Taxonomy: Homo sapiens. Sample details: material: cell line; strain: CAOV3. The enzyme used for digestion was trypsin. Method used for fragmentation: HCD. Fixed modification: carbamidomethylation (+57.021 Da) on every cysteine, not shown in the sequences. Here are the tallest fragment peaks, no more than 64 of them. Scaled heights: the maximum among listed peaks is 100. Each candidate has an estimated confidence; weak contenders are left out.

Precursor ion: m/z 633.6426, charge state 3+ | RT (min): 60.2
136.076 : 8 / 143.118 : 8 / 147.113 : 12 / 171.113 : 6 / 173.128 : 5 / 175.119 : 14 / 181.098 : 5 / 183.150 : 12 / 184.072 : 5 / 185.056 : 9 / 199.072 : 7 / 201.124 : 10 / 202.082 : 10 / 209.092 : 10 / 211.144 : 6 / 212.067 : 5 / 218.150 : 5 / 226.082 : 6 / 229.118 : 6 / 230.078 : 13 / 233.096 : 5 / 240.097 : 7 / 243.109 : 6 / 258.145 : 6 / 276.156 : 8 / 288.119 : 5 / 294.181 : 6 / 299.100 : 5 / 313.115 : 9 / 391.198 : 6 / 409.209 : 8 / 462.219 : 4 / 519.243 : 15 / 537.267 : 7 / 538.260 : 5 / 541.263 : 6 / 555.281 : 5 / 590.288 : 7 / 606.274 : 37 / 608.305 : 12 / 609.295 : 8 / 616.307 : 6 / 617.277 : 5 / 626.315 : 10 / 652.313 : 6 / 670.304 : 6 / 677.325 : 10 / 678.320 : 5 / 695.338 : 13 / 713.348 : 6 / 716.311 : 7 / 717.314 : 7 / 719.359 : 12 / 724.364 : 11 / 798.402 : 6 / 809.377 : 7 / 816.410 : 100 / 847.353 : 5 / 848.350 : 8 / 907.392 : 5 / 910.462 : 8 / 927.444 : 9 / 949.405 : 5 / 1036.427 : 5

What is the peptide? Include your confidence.
QPLSEASNQQPLSGGEEK (confidence 99%)

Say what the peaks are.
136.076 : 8 unassigned / 143.118 : 8 unassigned / 147.113 : 12 y1+ / 171.113 : 6 unassigned / 173.128 : 5 internal-LS-CO / 175.119 : 14 unassigned / 181.098 : 5 unassigned / 183.150 : 12 internal-PL-CO / 184.072 : 5 internal-SN-H2O / 185.056 : 9 unassigned / 199.072 : 7 unassigned / 201.124 : 10 internal-LS / 202.082 : 10 internal-SN / 209.092 : 10 b2-NH3+ / 211.144 : 6 internal-PL / 212.067 : 5 unassigned / 218.150 : 5 unassigned / 226.082 : 6 unassigned / 229.118 : 6 unassigned / 230.078 : 13 unassigned / 233.096 : 5 unassigned / 240.097 : 7 unassigned / 243.109 : 6 internal-NQ / 258.145 : 6 y2-H2O+ / 276.156 : 8 y2+ / 288.119 : 5 internal-SEA / 294.181 : 6 unassigned / 299.100 : 5 unassigned / 313.115 : 9 unassigned / 391.198 : 6 unassigned / 409.209 : 8 b4-NH3+ / 462.219 : 4 y4+ / 519.243 : 15 y5+ / 537.267 : 7 b5-H2O+ / 538.260 : 5 unassigned / 541.263 : 6 internal-PLSGGE / 555.281 : 5 b5+ / 590.288 : 7 unassigned / 606.274 : 37 y6+ / 608.305 : 12 b6-H2O+ / 609.295 : 8 b6-NH3+ / 616.307 : 6 unassigned / 617.277 : 5 unassigned / 626.315 : 10 b6+ / 652.313 : 6 unassigned / 670.304 : 6 unassigned / 677.325 : 10 unassigned / 678.320 : 5 unassigned / 695.338 : 13 b7-H2O+ / 713.348 : 6 b7+ / 716.311 : 7 unassigned / 717.314 : 7 unassigned / 719.359 : 12 y7+ / 724.364 : 11 unassigned / 798.402 : 6 y8-H2O+ / 809.377 : 7 b8-H2O+ / 816.410 : 100 y8+ / 847.353 : 5 unassigned / 848.350 : 8 unassigned / 907.392 : 5 unassigned / 910.462 : 8 unassigned / 927.444 : 9 y9-NH3+ / 949.405 : 5 unassigned / 1036.427 : 5 unassigned

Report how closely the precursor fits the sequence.
A theoretical m/z of 633.6412 puts the error at +2.2 ppm.

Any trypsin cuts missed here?
None present.

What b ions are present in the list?
b5, b6 and b7.

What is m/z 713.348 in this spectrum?
m/z 713.348 = b7+; the first 7 residues (QPLSEAS), charge 1+.